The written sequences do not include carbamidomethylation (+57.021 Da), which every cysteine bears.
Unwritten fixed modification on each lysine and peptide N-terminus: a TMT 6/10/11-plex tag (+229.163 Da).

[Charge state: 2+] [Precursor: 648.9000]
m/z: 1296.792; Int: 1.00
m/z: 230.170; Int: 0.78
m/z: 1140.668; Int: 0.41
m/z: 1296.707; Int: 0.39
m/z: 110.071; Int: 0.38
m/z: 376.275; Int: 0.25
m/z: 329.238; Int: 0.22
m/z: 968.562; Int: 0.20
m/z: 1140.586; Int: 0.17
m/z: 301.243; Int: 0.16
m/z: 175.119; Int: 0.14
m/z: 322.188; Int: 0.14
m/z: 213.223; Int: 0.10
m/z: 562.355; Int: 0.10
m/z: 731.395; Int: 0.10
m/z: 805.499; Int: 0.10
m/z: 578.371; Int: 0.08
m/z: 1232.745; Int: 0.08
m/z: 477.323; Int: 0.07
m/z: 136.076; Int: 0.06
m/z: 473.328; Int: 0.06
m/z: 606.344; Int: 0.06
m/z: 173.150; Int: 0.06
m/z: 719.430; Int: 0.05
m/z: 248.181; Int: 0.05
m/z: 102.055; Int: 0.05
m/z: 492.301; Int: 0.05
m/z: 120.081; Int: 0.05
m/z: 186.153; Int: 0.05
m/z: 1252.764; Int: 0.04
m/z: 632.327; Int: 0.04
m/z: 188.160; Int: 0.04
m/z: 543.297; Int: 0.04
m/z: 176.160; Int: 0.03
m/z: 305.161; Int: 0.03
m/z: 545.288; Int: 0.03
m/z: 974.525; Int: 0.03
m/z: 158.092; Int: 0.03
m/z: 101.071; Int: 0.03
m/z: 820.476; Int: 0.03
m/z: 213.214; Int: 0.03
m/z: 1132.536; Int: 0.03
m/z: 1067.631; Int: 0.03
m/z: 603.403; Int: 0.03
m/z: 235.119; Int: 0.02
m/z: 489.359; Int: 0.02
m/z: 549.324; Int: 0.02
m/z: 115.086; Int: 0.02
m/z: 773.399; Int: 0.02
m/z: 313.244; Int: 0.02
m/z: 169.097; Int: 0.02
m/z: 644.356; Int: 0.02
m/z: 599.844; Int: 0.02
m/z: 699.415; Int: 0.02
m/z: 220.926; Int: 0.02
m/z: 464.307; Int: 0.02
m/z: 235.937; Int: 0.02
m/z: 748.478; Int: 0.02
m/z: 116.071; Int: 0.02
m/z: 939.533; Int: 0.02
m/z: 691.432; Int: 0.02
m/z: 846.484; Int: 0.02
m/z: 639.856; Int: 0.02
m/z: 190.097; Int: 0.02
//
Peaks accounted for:
y1 +K: 376.275
y2 +T: 477.323
y3 +T: 578.371
y5 +GL: 748.478
y6 +G: 805.499
y7 +Y: 968.562
b1 +V: 329.238
b2 +Y: 492.301
b3 +G: 549.324
b4 +G: 606.344
b5 +L: 719.430
b6 +T: 820.476
a1: 301.243
a2: 464.307
a5: 691.432
prec: 1296.792
imm(Y): 136.076
cleaved tag: 230.170
Leading candidate: VYGGLTTK (prob. 0.99)
Modifications: only the fixed ones | Precursor error: -0.0 ppm | Bond coverage: 7 of 7 | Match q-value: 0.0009 | From protein: Programmed cell death 6-interacting protein (PDCD6IP, Q8WUM4) | Residues: 607-614

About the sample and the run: The sample comes from Homo sapiens. Sample details: material: esophageal biopsy; multiplexed: Barrett's esophagus, paired adjacent normal and non-Barrett's control biopsies. Enzyme used for proteolysis: trypsin. Acquired on Q Exactive HF-X. The peak lists were processed by MaxQuant, which moves fragments of known charge to their 1+ m/z.